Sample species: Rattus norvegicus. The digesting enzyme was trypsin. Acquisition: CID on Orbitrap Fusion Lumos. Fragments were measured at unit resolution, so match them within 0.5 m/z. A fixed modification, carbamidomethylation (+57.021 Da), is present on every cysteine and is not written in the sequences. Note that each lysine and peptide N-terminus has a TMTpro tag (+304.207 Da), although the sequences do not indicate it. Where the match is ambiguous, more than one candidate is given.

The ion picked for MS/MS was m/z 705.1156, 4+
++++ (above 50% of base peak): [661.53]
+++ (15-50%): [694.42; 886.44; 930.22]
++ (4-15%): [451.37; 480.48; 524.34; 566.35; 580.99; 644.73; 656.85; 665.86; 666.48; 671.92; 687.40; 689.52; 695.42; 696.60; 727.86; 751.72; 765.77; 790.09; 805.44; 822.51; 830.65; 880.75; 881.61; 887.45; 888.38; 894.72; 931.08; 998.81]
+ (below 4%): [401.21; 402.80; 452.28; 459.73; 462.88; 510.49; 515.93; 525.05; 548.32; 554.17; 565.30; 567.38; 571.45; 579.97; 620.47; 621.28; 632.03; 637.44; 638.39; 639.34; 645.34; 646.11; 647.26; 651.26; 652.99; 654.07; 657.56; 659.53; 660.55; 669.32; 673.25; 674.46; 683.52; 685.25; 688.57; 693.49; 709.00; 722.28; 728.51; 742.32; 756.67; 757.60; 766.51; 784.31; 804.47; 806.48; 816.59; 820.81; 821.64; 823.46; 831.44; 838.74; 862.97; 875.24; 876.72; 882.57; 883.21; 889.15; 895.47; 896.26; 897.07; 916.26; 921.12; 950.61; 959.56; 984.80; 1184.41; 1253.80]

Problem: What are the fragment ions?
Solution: 451.37 y1 +K | 566.35 y2 +D | 637.44 y3 +A | 694.42 y4 +G | 822.51 y5 +Q | 959.56 y6 +H | 886.44 y13 2+ | 645.34 b3 +RSP | 830.65 b12 2+ | 894.72 b13 2+ +Q | 930.22 b14 2+ +A | 666.48 b15 3+ +H | 790.09 b19 3+ | 804.47 y5-H2O | 805.44 y5-NH3 | 452.28 y1 13C | 567.38 y2 13C | 638.39 y3 13C | 695.42 y4 13C | 806.48 y5-NH3 13C | 823.46 y5 13C

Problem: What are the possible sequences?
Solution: {"RSPGSEEIQNQEQAHQGADK": "confident, 99%"}

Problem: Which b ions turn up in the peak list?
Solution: b3, b12, b13, b14, b15 and b19.